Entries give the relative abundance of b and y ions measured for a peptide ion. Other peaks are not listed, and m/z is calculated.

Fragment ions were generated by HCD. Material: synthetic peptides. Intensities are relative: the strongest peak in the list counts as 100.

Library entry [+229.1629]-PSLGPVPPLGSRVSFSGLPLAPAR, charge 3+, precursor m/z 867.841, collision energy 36
175.1190 Th / 38 [y1]
343.2088 Th / 19 [y3]
414.2550 Th / 35 [b2]
527.3300 Th / 37 [y5]
584.3605 Th / 50 [b4]
624.3828 Th / 23 [y6]
681.4133 Th / 8 [b5]
685.8988 Th / 4 [y13 2+]
694.4166 Th / 19 [b12 2+]
729.4148 Th / 4 [y14 2+]
743.9508 Th / 4 [b13 2+]
757.9255 Th / 4 [y15 2+]
780.4817 Th / 87 [b6]
787.4668 Th / 6 [b14 2+]
794.4883 Th / 12 [y8]
814.4676 Th / 2 [y16 2+]
862.9940 Th / 6 [y17 2+]
881.5203 Th / 13 [y9]
904.5170 Th / 2 [b16 2+]
911.5203 Th / 67 [y18 2+]
933.0278 Th / 21 [b17 2+]
961.0545 Th / 4 [y19 2+]
989.5698 Th / 56 [b18 2+]
1009.5809 Th / 42 [y20 2+]
1028.5887 Th / 12 [y10]
1038.0962 Th / 100 [b19 2+]
1087.6713 Th / 6 [b9]
1094.6382 Th / 44 [b20 2+]
1115.6207 Th / 25 [y11]
1130.1567 Th / 37 [b21 2+]
1138.1497 Th / 23 [y23 2+]
1178.6831 Th / 6 [b22 2+]
1214.2017 Th / 31 [b23 2+]
1214.6892 Th / 54 [y12]
1370.7903 Th / 4 [y13]

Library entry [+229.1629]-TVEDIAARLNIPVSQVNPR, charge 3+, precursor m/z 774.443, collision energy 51
175.1190 Th / 45 [y1]
272.1717 Th / 57 [y2]
307.1745 Th / 3 [y5 2+]
331.2179 Th / 48 [b1]
386.2146 Th / 8 [y3]
430.2863 Th / 21 [b2]
485.2831 Th / 6 [y4]
543.3113 Th / 4 [b8 2+]
559.3289 Th / 16 [b3]
599.8533 Th / 2 [b9 2+]
613.3416 Th / 3 [y5]
656.8748 Th / 20 [b10 2+]
674.3558 Th / 100 [b4]
700.3737 Th / 8 [y6]
713.4168 Th / 3 [b11 2+]
761.9432 Th / 1 [b12 2+]
787.4399 Th / 19 [b5]
799.4421 Th / 3 [y7]
858.4770 Th / 13 [b6]
896.4948 Th / 17 [y8]
929.5141 Th / 5 [b7]
968.5569 Th / 1 [b16 2+]
1009.5789 Th / 2 [y9]
1025.5784 Th / 1 [b17 2+]
1123.6218 Th / 2 [y10]
1236.7059 Th / 1 [y11]

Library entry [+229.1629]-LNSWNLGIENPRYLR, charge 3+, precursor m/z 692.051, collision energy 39
175.1190 Th / 100 [y1]
288.2030 Th / 9 [y2]
343.2543 Th / 31 [b1]
352.7137 Th / 24 [y5 2+]
409.7352 Th / 44 [y6 2+]
451.2664 Th / 18 [y3]
457.2972 Th / 29 [b2]
474.2565 Th / 5 [y7 2+]
530.7985 Th / 3 [y8 2+]
544.3292 Th / 54 [b3]
559.3093 Th / 8 [y9 2+]
607.3674 Th / 2 [y4]
615.8513 Th / 9 [y10 2+]
672.8727 Th / 7 [y11 2+]
704.4202 Th / 9 [y5]
730.4086 Th / 24 [b4]
765.9124 Th / 5 [y12 2+]
809.4285 Th / 8 [y13 2+]
812.4438 Th / 10 [b12 2+]
818.4631 Th / 7 [y6]
844.4515 Th / 47 [b5]
866.4499 Th / 17 [y14 2+]
893.9755 Th / 4 [b13 2+]
947.5057 Th / 4 [y7]
950.5176 Th / 12 [b14 2+]
957.5355 Th / 8 [b6]
1014.5570 Th / 20 [b7]
1060.5898 Th / 2 [y8]
1117.6113 Th / 5 [y9]
1127.6411 Th / 3 [b8]
1230.6953 Th / 2 [y10]
1256.6836 Th / 3 [b9]
1370.7266 Th / 2 [b10]

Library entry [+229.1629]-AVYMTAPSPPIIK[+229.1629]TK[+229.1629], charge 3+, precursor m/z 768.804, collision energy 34
301.2073 Th / 27 [b1]
376.2757 Th / 41 [y1]
400.2757 Th / 28 [b2]
417.7943 Th / 6 [y3 2+]
474.3363 Th / 10 [y4 2+]
477.3234 Th / 14 [y2]
530.8784 Th / 2 [y5 2+]
563.3391 Th / 24 [b3]
579.4047 Th / 13 [y6 2+]
627.9311 Th / 100 [y7 2+]
671.4471 Th / 5 [y8 2+]
694.3796 Th / 21 [b4]
719.9735 Th / 39 [y9 2+]
755.4921 Th / 13 [y10 2+]
795.4272 Th / 25 [b5]
806.0159 Th / 7 [y11 2+]
834.5813 Th / 11 [y3]
866.4644 Th / 35 [b6]
871.5361 Th / 5 [y12 2+]
914.5440 Th / 2 [b13 2+]
953.0678 Th / 4 [y13 2+]
963.5171 Th / 3 [b7]
1050.5492 Th / 12 [b8]
1157.8022 Th / 12 [y6]
1254.8550 Th / 9 [y7]

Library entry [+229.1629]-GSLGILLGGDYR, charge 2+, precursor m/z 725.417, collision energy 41
175.1190 Th / 20 [y1]
287.1917 Th / 7 [b1]
338.1823 Th / 100 [y2]
374.2237 Th / 14 [b2]
487.3078 Th / 8 [b3]
544.3292 Th / 36 [b4]
567.2521 Th / 3 [y5]
657.4133 Th / 32 [b5]
680.3362 Th / 3 [y6]
770.4974 Th / 19 [b6]
793.4203 Th / 4 [y7]
883.5814 Th / 4 [b7]
906.5043 Th / 1 [y8]
940.6029 Th / 2 [b8]
963.5258 Th / 5 [y9]
997.6243 Th / 1 [b9]
1076.6099 Th / 2 [y10]
1112.6512 Th / 8 [b10]
1163.6418 Th / 2 [y11]

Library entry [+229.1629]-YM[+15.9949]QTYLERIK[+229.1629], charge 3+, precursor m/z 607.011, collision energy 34
245.1835 Th / 2 [y2 2+]
323.2341 Th / 86 [y3 2+]
376.2757 Th / 100 [y1]
387.7554 Th / 8 [y4 2+]
393.2336 Th / 31 [b1]
444.2974 Th / 7 [y5 2+]
489.3598 Th / 64 [y2]
525.8291 Th / 24 [y6 2+]
540.2689 Th / 8 [b2]
576.3529 Th / 15 [y7 2+]
640.3822 Th / 23 [y8 2+]
645.4609 Th / 3 [y3]
665.8368 Th / 17 [b8 2+]
668.3275 Th / 5 [b3]
713.8999 Th / 8 [y9 2+]
722.3788 Th / 5 [b9 2+]
769.3752 Th / 14 [b4]
932.4385 Th / 10 [b5]
1050.6509 Th / 3 [y6]
1174.5652 Th / 3 [b7]

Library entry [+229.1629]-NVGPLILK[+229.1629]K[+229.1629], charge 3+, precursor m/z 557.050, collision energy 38
344.2131 Th / 78 [b1]
376.2757 Th / 44 [y1]
423.8125 Th / 22 [y3 2+]
443.2816 Th / 44 [b2]
480.3545 Th / 22 [y4 2+]
500.3030 Th / 44 [b3]
585.4229 Th / 44 [y6 2+]
613.9337 Th / 100 [y7 2+]
647.4366 Th / 33 [b8 2+]
663.4679 Th / 56 [y8 2+]
710.4398 Th / 33 [b5]
733.5336 Th / 22 [y2]
823.5239 Th / 22 [b6]
846.6177 Th / 22 [y3]

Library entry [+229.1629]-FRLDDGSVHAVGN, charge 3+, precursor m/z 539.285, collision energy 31
133.0608 Th / 13 [y1]
190.0822 Th / 13 [y2]
289.1506 Th / 5 [y3]
360.1878 Th / 3 [y4]
381.2290 Th / 14 [b4 2+]
438.7425 Th / 13 [b5 2+]
467.2532 Th / 25 [b6 2+]
497.2467 Th / 2 [y5]
510.7692 Th / 10 [b7 2+]
560.3034 Th / 100 [b8 2+]
628.8329 Th / 48 [b9 2+]
664.3514 Th / 35 [b10 2+]
713.8857 Th / 3 [b11 2+]
742.3964 Th / 3 [b12 2+]
1119.5996 Th / 3 [b8]